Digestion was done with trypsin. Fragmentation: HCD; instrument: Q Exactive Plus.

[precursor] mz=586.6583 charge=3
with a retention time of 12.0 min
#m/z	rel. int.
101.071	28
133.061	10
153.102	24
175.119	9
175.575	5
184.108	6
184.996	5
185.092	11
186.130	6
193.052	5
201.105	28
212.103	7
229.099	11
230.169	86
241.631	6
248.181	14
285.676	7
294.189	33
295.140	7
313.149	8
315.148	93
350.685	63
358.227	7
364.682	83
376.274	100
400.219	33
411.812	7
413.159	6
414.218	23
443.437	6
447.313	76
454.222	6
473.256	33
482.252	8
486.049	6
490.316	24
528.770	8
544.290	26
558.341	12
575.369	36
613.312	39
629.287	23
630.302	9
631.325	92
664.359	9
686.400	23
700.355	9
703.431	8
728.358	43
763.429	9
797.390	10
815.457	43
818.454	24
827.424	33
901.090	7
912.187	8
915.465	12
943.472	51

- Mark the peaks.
  376.274: y1
315.148: b3++
230.169: tag ion
364.682: b4++
447.313: y2
728.358: b4
575.369: y3
827.424: b5
101.071: immonium Q
818.454: y5
686.400: y4-NH3
414.218: b5++
629.287: b3
558.341: y3-NH3
664.359: b4-CH4SO
763.429: b5-CH4SO
703.431: y4
482.252: b2
241.631: b2++

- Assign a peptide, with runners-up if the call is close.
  {"(+229.16)-HDM(+15.99)VVIDQQAK(+229.16)": 0.99}

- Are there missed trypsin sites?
  Count: 0.

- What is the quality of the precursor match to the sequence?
  The calculated value is m/z 586.6589, and the resulting error is -1.0 ppm.

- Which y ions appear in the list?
  y1, y2, y3, y4 and y5.

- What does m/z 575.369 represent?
  The signal at m/z 575.369 corresponds to y3, namely the last 3 residues (QAK), charge 1+.